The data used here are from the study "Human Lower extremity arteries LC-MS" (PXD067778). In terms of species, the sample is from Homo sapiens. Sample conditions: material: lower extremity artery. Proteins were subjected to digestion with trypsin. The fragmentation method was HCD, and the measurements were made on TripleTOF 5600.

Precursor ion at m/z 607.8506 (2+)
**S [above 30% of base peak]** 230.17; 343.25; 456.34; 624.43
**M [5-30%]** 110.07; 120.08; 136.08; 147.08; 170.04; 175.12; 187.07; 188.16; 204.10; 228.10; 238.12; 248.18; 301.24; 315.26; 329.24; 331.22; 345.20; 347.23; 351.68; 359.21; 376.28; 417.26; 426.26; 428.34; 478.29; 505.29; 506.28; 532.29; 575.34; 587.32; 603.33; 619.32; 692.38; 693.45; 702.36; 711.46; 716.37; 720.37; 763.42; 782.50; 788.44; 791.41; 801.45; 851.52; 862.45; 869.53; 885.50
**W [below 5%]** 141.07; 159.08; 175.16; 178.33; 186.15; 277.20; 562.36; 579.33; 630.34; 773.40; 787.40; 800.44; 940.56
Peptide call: [+229.1629]-LIPASASAAGQ
Reliability: almost certain, 99%
Elemental formula: C50[13C]4H92N13[15N]O17; Explained intensity: 48%; Backbone bonds with an ion: 8 of 10; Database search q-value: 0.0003; Taxon: Homo sapiens; Neutral mass: 1213.687 Da
Fragment ions:
147.08  y1
204.10  y2
343.25  b1
456.34  b2
624.43  b4
711.46  b5
782.50  b6
869.53  b7
187.07  y2-NH3
693.45  b5-H2O
851.52  b7-H2O
315.26  a1
428.34  a2
230.17  whole tag